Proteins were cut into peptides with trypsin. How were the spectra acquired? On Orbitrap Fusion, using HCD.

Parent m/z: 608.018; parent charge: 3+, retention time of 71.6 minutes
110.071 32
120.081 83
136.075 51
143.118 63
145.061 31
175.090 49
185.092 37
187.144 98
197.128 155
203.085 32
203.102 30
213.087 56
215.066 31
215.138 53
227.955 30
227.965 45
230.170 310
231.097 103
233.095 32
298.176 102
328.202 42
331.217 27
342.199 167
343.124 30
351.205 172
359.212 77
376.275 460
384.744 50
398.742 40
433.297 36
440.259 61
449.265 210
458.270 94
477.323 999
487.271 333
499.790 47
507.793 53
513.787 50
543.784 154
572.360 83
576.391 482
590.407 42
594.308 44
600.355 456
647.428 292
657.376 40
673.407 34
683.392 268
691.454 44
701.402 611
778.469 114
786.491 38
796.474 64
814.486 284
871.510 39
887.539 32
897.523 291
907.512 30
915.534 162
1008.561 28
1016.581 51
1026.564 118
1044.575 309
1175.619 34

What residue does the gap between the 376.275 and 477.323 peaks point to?
The two peaks differ by 101.048; this matches threonine (T), residue mass 101.048.

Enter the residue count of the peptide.
The peptide is 12 residues long.

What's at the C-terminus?
Lysine, K.

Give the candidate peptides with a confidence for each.
* [TMT6plex]-EQLTLTEMAVTK[TMT6plex] [0.99]

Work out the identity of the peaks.
y2 = 477.323; b4 = 701.402; y3 = 576.391; y1 = 376.275; b3 = 600.355; b2 = 487.271; tag ion = 230.170; b7 = 1044.575; y4 = 647.428; b6-H2O = 897.523; b5 = 814.486; b4-H2O = 683.392; b6 = 915.534; int LT-H2O = 197.128; b7-H2O = 1026.564; y5 = 778.469; int TE = 231.097; int LT-CO = 187.144; a3 = 572.360; b1 = 359.212; b5-H2O = 796.474; int TE-H2O = 213.087; int LT = 215.138; a7 = 1016.581; int MA-CO = 175.090; a5 = 786.491; a4 = 673.407; b8 = 1175.619; a6 = 887.539; int MA = 203.085; int TE-CO = 203.102; y6 = 907.512; y7 = 1008.561; a1 = 331.217

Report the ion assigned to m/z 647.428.
m/z 647.428 is y4: the last 4 residues (AVTK), charge 1+.

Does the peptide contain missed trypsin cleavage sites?
No.